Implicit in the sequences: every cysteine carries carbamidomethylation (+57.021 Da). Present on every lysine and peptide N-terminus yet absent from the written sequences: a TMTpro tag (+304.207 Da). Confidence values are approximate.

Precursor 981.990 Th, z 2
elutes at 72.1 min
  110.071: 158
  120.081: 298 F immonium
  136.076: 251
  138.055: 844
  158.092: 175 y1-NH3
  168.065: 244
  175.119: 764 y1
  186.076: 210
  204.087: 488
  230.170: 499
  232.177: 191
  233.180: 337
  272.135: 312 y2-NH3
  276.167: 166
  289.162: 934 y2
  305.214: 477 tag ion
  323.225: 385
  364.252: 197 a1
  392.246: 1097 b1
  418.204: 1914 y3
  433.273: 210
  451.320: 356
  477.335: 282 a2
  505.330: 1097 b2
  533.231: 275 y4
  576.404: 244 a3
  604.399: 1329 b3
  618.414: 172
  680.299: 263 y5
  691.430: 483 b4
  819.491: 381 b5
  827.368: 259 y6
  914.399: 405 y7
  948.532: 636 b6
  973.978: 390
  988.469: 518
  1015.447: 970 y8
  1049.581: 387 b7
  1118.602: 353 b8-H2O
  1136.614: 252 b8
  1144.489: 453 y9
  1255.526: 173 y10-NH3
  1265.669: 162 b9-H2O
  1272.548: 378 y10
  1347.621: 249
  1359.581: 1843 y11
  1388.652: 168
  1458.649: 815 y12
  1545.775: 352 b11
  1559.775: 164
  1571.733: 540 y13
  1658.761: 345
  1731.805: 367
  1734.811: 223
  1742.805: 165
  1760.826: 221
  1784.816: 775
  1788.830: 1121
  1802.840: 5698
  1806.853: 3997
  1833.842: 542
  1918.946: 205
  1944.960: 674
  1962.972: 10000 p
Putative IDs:
1. SLVSQETSFFDENR | 99%
Share of listed intensity explained: 58%; Protein: ABC-type oligopeptide transporter ABCB9 (Abcb9, Q9QYJ4); Precursor neutral mass: 1961.965 Da

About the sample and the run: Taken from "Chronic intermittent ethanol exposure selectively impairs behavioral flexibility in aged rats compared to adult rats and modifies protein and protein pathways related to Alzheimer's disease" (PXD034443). The sample was obtained from Rattus norvegicus. Experimental condition: material: hippocampus; time: aged (70 weeks old at start); tmt mix: ethanol gavage and water gavage rats; fraction: 20. Proteins were proteolysed with trypsin. Acquired on Q Exactive HF.